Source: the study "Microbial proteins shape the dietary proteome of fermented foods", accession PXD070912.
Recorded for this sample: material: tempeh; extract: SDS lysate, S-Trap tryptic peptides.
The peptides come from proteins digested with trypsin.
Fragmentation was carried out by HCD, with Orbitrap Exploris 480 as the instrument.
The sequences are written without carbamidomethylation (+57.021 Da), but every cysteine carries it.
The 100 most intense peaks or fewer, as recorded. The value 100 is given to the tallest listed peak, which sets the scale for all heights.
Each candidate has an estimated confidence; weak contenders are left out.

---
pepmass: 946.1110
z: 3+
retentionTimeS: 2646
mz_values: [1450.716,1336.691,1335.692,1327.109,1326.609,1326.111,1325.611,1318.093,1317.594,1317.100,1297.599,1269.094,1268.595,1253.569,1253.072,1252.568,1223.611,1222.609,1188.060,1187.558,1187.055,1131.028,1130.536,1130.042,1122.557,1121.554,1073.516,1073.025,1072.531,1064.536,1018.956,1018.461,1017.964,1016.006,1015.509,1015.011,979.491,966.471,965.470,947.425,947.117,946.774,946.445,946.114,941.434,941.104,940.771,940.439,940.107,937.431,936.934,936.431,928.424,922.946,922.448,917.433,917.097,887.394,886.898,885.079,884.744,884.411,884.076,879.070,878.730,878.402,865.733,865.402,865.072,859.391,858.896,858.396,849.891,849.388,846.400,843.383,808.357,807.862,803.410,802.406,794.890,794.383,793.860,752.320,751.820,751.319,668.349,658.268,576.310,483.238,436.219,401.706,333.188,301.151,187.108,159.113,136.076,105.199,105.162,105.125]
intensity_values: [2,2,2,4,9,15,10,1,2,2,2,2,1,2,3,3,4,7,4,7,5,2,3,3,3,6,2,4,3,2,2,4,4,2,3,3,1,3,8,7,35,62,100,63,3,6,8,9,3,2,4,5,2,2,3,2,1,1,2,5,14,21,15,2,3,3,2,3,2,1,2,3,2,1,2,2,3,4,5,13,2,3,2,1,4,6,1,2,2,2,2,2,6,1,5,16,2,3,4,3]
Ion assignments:
333.188	y3
576.310	y5
802.406	y7
401.706	y7++
965.470	y8
483.238	y8++
1064.536	y9
1121.554	y10
1222.609	y11
1335.692	y12
668.349	y12++
1450.716	y13
794.383	y14++
979.491	y17++
1015.011	y18++
1072.531	y19++
1130.042	y20++
1187.055	y21++
1268.595	y22++
865.072	y23+++
1325.611	y24++
884.076	y24+++
917.097	y25+++
187.108	b2
301.151	b4
751.319	b14++
807.862	b15++
886.898	b17++
936.431	b18++
1017.964	b19++
1252.568	b23++
1317.100	y24-NH3++
849.388	b16-H2O++
159.113	a2
940.107	precursor-H2O+++
940.439	precursor-NH3+++
946.114	precursor+++
136.076	imm(Y)
751.820	b14++ 13C
752.320	b14++ 13C2
794.890	y14++ 13C
803.410	y7 13C
808.357	b15++ 13C
849.891	b16-H2O++ 13C
865.402	y23+++ 13C
865.733	y23+++ 13C2
884.411	y24+++ 13C
884.744	y24+++ 13C2
885.079	y24+++ 13C3
887.394	b17++ 13C
917.433	y25+++ 13C
936.934	b18++ 13C
937.431	b18++ 13C2
940.771	precursor-NH3+++ 13C
941.104	precursor-NH3+++ 13C2
941.434	precursor-NH3+++ 13C3
946.445	precursor+++ 13C
946.774	precursor+++ 13C2
947.117	precursor+++ 13C3
966.471	y8 13C
1015.509	y18++ 13C
1016.006	y18++ 13C2
1018.461	b19++ 13C
1018.956	b19++ 13C2
1073.025	y19++ 13C
1122.557	y10 13C
1130.536	y20++ 13C
1131.028	y20++ 13C2
1187.558	y21++ 13C
1188.060	y21++ 13C2
1223.611	y11 13C
1253.072	b23++ 13C
1253.569	b23++ 13C2
1269.094	y22++ 13C
1317.594	y24-NH3++ 13C
1318.093	y24-NH3++ 13C2
1326.111	y24++ 13C
1326.609	y24++ 13C2
1327.109	y24++ 13C3
1336.691	y12 13C
Match: SVGGYNDDANKQHDITGVYPEKDTGR
P(correct): 99%
Alternatives: none close
PTMs: none
Molecular formula: C119H182N36O45
Calculated mass: 2835.3060 Da
Cleavages seen: 19 of 25
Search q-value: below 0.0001
Observed mass: 2835.311 Da
Residues the ladder does not order: N10-Q12, P20-E21, K22-D23, T24-R26